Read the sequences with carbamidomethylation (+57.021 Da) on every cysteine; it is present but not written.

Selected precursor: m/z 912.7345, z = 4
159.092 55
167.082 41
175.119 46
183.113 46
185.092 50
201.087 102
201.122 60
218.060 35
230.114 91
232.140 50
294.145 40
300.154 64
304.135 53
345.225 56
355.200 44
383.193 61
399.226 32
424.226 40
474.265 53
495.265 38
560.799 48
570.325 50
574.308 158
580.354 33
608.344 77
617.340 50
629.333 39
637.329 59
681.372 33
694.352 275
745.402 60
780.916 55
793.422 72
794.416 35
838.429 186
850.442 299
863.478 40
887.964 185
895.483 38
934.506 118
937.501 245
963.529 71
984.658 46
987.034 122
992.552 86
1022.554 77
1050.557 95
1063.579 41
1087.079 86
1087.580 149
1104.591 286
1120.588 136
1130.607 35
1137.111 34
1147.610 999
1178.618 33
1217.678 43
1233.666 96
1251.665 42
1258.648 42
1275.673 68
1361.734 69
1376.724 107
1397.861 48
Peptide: LIHDRDLAWLQQADVVVAEVTQPSLGVGYELGR, confident, 99%
Modified residues: none | Elemental formula: C163H259N45O50 | Theoretical neutral mass: 3646.9107 Da | Precursor mass error: -0.5 ppm | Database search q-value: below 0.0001 | Protein: 2'-deoxynucleoside 5'-phosphate N-hydrolase 1 (DNPH1, E1BM28) | Location: 69-101 | Observed mass: 3646.909 Da | Order not fixed by the main ion series: L1-L7
Annotation: 175.119: y_1, 232.140: y_2, 345.225: y_3, 474.265: y_4, 637.329: y_5, 694.352: y_6, 793.422: y_7, 850.442: y_8, 963.529: y_9, 1050.557: y_10, 1147.610: y_11, 574.308: y_11++, 1275.673: y_12, 1376.724: y_13, 863.478: b_7, 934.506: b_8, 1120.588: b_9, 560.799: b_9++, 1233.666: b_10, 617.340: b_10++, 1361.734: b_11, 681.372: b_11++, 745.402: b_12++, 780.916: b_13++, 838.429: b_14++, 887.964: b_15++, 937.501: b_16++, 987.034: b_17++, 1022.554: b_18++, 1087.079: b_19++, 1258.648: y_12-NH3, 629.333: y_12-H2O++, 608.344: b_10-H2O++, 1178.618: b_21-NH3++, 167.082: int PS-H2O, 183.113: int VT-H2O, 185.092: int PS, 201.087: int AE, 201.122: int VT, 230.114: int TQ, 300.154: int DLA, 355.200: int PSLG, 399.226: int VVAE, 159.092: imm(W), 1087.580: b_19++ isotope

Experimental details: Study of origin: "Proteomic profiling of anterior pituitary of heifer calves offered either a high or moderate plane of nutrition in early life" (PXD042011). The sample was sourced from Bos taurus. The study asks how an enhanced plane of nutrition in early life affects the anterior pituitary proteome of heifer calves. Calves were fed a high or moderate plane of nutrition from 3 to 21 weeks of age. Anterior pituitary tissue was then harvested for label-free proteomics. Cleavage enzyme: trypsin. Instrument and fragmentation method: Q Exactive HF, HCD.